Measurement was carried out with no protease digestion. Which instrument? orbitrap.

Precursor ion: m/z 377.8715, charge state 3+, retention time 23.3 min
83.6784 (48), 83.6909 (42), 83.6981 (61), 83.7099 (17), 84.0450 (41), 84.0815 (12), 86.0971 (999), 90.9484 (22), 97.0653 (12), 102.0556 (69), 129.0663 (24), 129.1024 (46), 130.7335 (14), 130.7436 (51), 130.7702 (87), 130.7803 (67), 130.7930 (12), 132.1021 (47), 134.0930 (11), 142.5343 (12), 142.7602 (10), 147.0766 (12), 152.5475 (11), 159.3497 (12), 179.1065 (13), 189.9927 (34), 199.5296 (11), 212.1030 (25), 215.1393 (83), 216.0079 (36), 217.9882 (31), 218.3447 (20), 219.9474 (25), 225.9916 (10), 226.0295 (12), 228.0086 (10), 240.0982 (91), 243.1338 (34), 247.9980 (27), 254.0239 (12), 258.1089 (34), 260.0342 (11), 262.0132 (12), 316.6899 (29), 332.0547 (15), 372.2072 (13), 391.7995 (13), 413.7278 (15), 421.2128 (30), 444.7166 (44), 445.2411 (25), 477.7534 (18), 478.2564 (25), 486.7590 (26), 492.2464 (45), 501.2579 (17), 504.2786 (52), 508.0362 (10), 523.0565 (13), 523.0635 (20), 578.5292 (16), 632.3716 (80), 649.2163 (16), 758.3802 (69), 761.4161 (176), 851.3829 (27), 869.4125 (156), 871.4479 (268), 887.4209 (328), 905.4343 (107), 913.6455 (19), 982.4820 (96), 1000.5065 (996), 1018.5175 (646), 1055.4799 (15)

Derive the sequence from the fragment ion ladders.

The precursor has m/z 377.8715 and charge 3+, which gives a neutral mass of 1130.593 Da.

y-ion ladder, read starting at the C-terminus, from H2O plus a proton (19.018):
y1 132.1021: +113.0843 = L/I
y(n) 504.2786: +372.1765 = possibly W + W
y(n) 632.3716: +128.0930 = K
y(n) 761.4161: +129.0445 = E
y(n) 1018.5175: +257.1014 = a gap that may be A + W, or E + Q (this step gives no order)
The whole peptide (MH+) lies 113.08 above the last y ion, matching L/I

Starting from a proton (1.007), the b series reads from the N-terminus:
b2 243.1338: +242.1265 = a gap that may be E + L/I, or K + N (this step gives no order)
b(n) 1000.5065: +757.3727 = a stretch of undetermined residues
Step from the final b ion to the whole peptide (MH+ - H2O): 113.08 = L/I

Across the two ladders, b 243.1338 to the complement of y 1018.5175: 129.04 = E
Across the two ladders, b 243.1338 to the complement of y 761.4161: 128.06 = Q

Sequence with mass gaps: LEQEK<372.1765>L. Any L could be I.

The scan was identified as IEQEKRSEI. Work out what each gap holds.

RSE accounts for the 372.1765 gap (calc. 372.176).
Its calculated mass is 1130.593 Da, and the precursor gives 1130.593.

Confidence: almost certain
Identified fragments:
- 84.0450: E-18 immonium
- 84.0815: K-17 immonium
- 86.0971: L/I immonium
- 102.0556: E immonium
- 132.1021: y_1
- 215.1393: a_2
- 240.0982: int EQ-18
- 243.1338: b_2
- 258.1089: int EQ
- 316.6899: y_5(2+)
- 372.2072: y_6-18(2+)
- 445.2411: y_7(2+)
- 492.2464: b_8-17(2+)
- 504.2786: y_4
- 632.3716: y_5
- 761.4161: y_6
- 1000.5065: b_8
- 1018.5175: y_8